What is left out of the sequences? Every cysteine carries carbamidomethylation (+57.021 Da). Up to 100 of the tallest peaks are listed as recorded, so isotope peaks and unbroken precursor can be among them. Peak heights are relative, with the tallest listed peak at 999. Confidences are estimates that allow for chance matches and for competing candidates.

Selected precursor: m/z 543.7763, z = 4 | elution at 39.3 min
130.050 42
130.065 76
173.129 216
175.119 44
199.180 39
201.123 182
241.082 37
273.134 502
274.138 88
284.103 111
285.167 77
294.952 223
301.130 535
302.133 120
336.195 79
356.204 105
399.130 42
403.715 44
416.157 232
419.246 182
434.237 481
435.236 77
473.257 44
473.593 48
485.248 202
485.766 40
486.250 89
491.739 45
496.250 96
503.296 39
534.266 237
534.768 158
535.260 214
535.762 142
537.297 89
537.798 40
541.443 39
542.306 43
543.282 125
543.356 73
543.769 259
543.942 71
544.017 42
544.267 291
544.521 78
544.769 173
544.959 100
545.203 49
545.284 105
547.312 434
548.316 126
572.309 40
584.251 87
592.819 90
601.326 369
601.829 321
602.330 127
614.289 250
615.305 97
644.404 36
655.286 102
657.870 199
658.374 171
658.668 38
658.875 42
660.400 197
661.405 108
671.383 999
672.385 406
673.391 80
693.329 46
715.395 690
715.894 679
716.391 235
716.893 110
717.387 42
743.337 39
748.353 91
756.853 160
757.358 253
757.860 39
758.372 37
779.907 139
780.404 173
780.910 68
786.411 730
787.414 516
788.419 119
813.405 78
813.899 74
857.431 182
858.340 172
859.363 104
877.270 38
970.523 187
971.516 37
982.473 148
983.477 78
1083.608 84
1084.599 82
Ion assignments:
175.12	y1+ +R
419.25	y3+ +ML
547.31	y4+ +Q
537.30	y8++
601.33	y9++ +Q
657.87	y10++ +L
715.40	y11++ +D
779.91	y12++ +E
285.17	b2+ +RQ
356.20	b3+ +A
485.25	b4+ +E
614.29	b5+ +E
743.34	b6+ +E
756.85	b12++
813.41	b13++ +L
592.82	y9-NH3++
748.35	b12-NH3++
486.25	b4+ M+1
537.80	y8++ M+1
548.32	y4+ M+1
601.83	y9++ M+1
602.33	y9++ M+2
658.37	y10++ M+1
658.88	y10++ M+2
715.89	y11++ M+1
716.39	y11++ M+2
716.89	y11++ M+3
757.36	b12++ M+1
757.86	b12++ M+2
780.40	y12++ M+1
780.91	y12++ M+2
Proposed peptide: RQAEEEDLQREQLQMLR (0.99)
Theoretical neutral mass: 2171.0753 Da
Mass error: +0.4 ppm
Protein: Rabenosyn-5 (RBSN, Q9H1K0)
Taxon: Homo sapiens
Observed mass: 2171.076 Da
Stretches of unproven order: R1-Q2, R10-Q12, M15-L16

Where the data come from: Sample species: Homo sapiens. Enzyme used for proteolysis: trypsin. Note that fragmentation was by HCD.